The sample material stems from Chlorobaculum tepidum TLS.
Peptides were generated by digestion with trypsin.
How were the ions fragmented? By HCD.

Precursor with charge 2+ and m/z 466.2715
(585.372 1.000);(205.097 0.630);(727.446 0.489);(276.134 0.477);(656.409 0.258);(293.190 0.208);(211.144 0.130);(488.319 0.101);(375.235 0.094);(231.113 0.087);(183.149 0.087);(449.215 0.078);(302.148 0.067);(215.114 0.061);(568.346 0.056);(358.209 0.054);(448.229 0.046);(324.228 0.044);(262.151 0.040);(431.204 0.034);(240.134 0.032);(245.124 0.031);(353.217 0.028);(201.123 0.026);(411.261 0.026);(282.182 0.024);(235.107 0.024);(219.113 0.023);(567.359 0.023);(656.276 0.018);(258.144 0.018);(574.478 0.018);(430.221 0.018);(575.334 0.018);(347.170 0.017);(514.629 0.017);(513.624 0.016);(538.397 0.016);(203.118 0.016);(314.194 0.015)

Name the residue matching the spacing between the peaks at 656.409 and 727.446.
The separation is 71.037, consistent with alanine (A) at residue mass 71.037.

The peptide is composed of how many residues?
Length: 9 residues.

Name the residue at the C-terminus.
Arginine, R.

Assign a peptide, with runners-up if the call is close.
GFAAPLLSR - firm

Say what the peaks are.
int PL-CO = 183.149, int LS = 201.123, b2+ = 205.097, int PL = 211.144, int FA = 219.113, int AAP = 240.134, y2-NH3+ = 245.124, y2+ = 262.151, b3+ = 276.134, int APL = 282.182, y5++ = 293.190, int PLL = 324.228, b4+ = 347.170, int AAPL = 353.217, y3-NH3+ = 358.209, y3+ = 375.235, int PLLS = 411.261, y4+ = 488.319, y5-H2O+ = 567.359, y5-NH3+ = 568.346, y5+ = 585.372, y6+ = 656.409, y7+ = 727.446